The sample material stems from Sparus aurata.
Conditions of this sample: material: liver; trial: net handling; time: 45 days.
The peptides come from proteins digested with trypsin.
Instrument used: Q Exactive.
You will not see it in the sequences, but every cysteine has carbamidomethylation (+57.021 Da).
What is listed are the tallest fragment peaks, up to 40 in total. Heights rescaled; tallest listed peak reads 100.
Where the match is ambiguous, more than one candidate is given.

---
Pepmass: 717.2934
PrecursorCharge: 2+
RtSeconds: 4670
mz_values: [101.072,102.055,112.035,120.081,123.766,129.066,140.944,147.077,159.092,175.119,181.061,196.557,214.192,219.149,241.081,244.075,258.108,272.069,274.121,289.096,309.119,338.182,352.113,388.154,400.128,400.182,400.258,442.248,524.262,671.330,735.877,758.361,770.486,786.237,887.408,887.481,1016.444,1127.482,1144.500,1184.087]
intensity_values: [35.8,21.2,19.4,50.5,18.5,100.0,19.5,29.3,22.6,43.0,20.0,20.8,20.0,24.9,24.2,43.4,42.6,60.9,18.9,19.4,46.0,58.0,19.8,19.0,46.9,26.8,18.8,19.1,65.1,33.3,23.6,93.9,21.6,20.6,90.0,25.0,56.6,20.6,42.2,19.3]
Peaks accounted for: 101.072 (Imm-Q) | 102.055 (a1) | 120.081 (Imm-F) | 159.092 (Imm-W) | 175.119 (y1) | 258.108 (int QE) | 272.069 (b2-H2O) | 289.096 (int CQ) | 338.182 (y2) | 400.128 (b3-H2O) | 524.262 (y3) | 671.330 (y4) | 758.361 (y5) | 887.408 (y6) | 1016.444 (y7) | 1127.482 (y8-NH3) | 1144.500 (y8)
Putative peptide: ECQEESFWYR [confident]
Modifications: only the fixed ones
Chemical formula: C63H84N16O21S
Matched intensity: 56%
Bonds covered: 8 of 9
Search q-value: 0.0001
Protein: OCIA domain containing 2 (OCIAD2, A0A671YB54)
Protein positions: 51-60
Species: Sparus aurata
Precursor neutral mass: 1432.572 Da
Order not shown by the fragments: E1-C2